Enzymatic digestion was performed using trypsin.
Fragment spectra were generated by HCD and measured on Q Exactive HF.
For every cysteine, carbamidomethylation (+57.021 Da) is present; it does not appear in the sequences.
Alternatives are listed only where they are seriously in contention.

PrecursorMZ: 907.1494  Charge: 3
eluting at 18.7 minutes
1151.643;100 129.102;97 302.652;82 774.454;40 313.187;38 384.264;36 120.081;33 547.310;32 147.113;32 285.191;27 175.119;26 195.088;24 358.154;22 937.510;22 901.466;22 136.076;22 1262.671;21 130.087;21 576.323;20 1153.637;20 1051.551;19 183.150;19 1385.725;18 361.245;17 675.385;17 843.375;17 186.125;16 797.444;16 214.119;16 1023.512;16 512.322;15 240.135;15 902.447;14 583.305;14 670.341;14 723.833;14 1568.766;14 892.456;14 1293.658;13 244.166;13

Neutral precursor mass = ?
2718.426 Da; that is (m/z − 1.00728) times 3.

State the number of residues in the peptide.
Peptide length = 23 residues.

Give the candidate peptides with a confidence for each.
KGVVQYVYNNQFQPEKHIGETLK
Confidence: almost certain

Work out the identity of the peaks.
y10 1151.643; y1-H2O 129.102; b7 774.454; b4 384.264; F immonium 120.081; y5 547.310; y1 147.113; b3 285.191; b8 937.510; p-NH3+++ 901.466; Y immonium 136.076; y11-NH3 1262.671; y1-NH3 130.087; y10++ 576.323; b9 1051.551; y3 361.245; b6 675.385; b2 186.125; y7 797.444; b5 512.322; b10++ 583.305; b13 1568.766; b11 1293.658

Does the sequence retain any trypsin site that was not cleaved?
Yes; the enzyme missed 2, after K1 and K16.

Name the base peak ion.
m/z 1151.643 is due to y10, that is, the last 10 residues (PEKHIGETLK), charge 1+.